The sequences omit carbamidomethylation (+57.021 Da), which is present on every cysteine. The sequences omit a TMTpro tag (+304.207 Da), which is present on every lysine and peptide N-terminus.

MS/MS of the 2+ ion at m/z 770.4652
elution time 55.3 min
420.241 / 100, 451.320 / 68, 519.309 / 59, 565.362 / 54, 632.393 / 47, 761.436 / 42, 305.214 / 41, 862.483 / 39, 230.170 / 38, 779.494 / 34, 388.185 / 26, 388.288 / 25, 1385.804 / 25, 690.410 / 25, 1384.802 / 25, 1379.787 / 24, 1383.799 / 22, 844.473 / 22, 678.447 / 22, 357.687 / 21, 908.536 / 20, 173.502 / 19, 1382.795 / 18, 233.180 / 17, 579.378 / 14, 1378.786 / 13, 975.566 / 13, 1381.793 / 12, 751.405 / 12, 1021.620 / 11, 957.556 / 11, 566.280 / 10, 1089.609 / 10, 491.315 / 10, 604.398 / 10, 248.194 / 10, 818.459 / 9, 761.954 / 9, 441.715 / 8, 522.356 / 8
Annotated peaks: intact tag = 305.214 | b(1) = 420.241 | y(1) = 451.320 | a(2) = 491.315 | b(2) = 519.309 | y(2) = 565.362 | a(3) = 604.398 | b(3) = 632.393 | y(3) = 678.447 | b(4) = 761.436 | parent-NH3++ = 761.954 | y(4) = 779.494 | b(5)-H2O = 844.473 | b(5) = 862.483 | y(5) = 908.536 | b(6)-H2O = 957.556 | b(6) = 975.566 | y(6) = 1021.620 | b(7) = 1089.609
Top candidate: DVIETINK
Match probability: 99%
Modified residues: only the fixed ones
Formula: C56[13C]14H120N12[15N]4O21
Precursor mass error: -0.4 ppm
Bonds covered: 7 of 7
Taxon: Rattus norvegicus
Observed mass: 1538.916 Da
Stretches of unproven order: none

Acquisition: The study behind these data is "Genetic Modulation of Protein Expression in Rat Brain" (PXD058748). The sample material stems from Rattus norvegicus. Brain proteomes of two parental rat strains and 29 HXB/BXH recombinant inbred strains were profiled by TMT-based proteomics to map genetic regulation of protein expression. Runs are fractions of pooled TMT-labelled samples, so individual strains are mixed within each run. The sample: material: whole brain. Enzyme: trypsin. Instrument = Orbitrap Fusion; fragmentation = HCD.